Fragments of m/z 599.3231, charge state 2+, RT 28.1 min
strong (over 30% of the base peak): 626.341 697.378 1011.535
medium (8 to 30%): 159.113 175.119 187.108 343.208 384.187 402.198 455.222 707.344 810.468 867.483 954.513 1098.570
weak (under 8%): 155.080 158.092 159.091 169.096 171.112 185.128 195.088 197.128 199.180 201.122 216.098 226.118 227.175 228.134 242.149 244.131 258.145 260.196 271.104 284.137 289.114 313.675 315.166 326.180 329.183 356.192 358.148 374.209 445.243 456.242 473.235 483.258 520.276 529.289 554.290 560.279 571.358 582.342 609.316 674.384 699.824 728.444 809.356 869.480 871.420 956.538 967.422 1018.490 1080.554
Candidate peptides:
1) VSGSGLAPWPAR, high, 99%
PTMs: none
Theoretical neutral mass: 1196.6302 Da
Matched intensity: 72%
Measured neutral mass: 1196.632 Da
Residues the ladder does not order: P10-A11
Peak labels: y5 at 626.341, y6 at 697.378, y10 at 1011.535, y8 at 867.483, y11 at 1098.570, y3 at 343.208, b2 at 187.108, a2 at 159.113, y1 at 175.119, y7 at 810.468, y9 at 954.513, y3-NH3 at 326.180, b3-H2O at 226.118, int. SGL at 258.145, int. LA at 185.128, b2-H2O at 169.096, y4 at 529.289, int. GL at 171.112, int. GSGL at 315.166, b7-H2O at 554.290, int. SGSG at 289.114, y5-NH3 at 609.316, y11-H2O at 1080.554, b6-H2O at 483.258, int. GLA at 242.149, y1-NH3 at 158.092, b3 at 244.131, int. PW at 284.137, W immonium at 159.091, int. SGLA at 329.183

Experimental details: In terms of species, the sample is from Nicotiana benthamiana. Sample details: material: leaf; treatment: biotin labelling; time: 2 h; extract: streptavidin enrichment of biotinylated proteins. The digest was prepared with trypsin. Spectra from Q Exactive, fragmentation method HCD.